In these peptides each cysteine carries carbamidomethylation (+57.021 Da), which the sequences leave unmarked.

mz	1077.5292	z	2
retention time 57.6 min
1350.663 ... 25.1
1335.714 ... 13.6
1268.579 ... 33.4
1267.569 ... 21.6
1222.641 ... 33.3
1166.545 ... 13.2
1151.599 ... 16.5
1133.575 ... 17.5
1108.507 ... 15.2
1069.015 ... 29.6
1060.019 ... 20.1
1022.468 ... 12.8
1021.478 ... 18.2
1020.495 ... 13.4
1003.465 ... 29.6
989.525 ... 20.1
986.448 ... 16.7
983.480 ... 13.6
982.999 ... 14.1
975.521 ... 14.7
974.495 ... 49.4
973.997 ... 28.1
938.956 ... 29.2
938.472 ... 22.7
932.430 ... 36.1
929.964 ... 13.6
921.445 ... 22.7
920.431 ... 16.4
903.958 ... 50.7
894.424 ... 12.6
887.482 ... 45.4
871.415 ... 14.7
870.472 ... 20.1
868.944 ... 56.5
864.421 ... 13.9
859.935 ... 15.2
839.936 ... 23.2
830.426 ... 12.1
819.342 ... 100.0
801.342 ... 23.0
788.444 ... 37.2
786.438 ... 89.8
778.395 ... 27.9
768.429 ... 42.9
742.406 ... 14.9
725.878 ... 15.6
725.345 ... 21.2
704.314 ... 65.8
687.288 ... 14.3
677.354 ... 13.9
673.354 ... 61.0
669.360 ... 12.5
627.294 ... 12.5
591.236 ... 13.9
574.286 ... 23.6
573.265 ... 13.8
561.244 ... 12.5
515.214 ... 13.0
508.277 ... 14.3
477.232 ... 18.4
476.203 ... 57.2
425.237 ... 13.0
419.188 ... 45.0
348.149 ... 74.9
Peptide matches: {"LTFDPVLTTYALDLDGASAGN": "confident, 99%"}
Mods: none | Molecular formula: C96H148N22O34 | Calculated mass: 2153.0528 Da | Bonds covered: 14 of 20 | Taxon: Mycobacterium phage | Order not fixed by the main ion series: L1-D4, S18-N21
Matched peaks: y4 = 348.149 | y5 = 419.188 | int. DPVL = 425.237 | y6 = 476.203 | b4 = 477.232 | b5 = 574.286 | y7 = 591.236 | b6 = 673.354 | y8-NH3 = 687.288 | y8 = 704.314 | b7-H2O = 768.429 | b7 = 786.438 | y9-H2O = 801.342 | y9 = 819.342 | b8 = 887.482 | y10 = 932.430 | y11-NH3 = 986.448 | y11 = 1003.465 | prec-NH3^2 = 1069.015 | b10-H2O = 1133.575 | b10 = 1151.599 | y12 = 1166.545 | b11 = 1222.641 | y13 = 1267.569 | y13 isotope = 1268.579 | b12 = 1335.714

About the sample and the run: Taxonomy: Mycobacterium phage Bxb1. Recorded for this sample: material: purified phage particles; extract: SDS lysate, S-trap tryptic digest. Protein digestion was performed with trypsin. Measurements were performed with timsTOF Pro 2 as the instrument.